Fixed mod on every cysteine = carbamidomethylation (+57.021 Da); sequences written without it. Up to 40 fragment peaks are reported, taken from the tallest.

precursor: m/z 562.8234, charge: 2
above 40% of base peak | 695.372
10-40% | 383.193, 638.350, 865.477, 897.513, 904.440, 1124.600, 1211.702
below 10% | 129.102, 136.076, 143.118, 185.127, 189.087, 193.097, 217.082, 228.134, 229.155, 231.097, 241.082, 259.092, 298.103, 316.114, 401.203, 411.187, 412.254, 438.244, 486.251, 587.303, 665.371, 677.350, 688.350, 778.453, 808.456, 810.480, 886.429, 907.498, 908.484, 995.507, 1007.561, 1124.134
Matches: {"VQSLQTALEK(+8)": 0.35}
Observed mass: 1123.632 Da
Interpreted peaks: 810.480 y7 | 897.513 y8 +S | 228.134 b2 +VQ | 1007.561 y9-H2O

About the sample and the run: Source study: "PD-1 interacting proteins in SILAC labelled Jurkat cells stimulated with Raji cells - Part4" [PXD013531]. The biological source of the sample is Homo sapiens. Sample conditions: strain: Jurkat T cells with heavy-labelled Raji B cells; material: PD-1-OST affinity-purified complexes from cell lysate; extract: Strep-Tactin affinity purification. Protein digestion was performed with trypsin. The experiment used Orbitrap Fusion Lumos as its mass spectrometer. These are deconvoluted peaks, so an ion of higher charge, the precursor included, can appear at its 1+ m/z.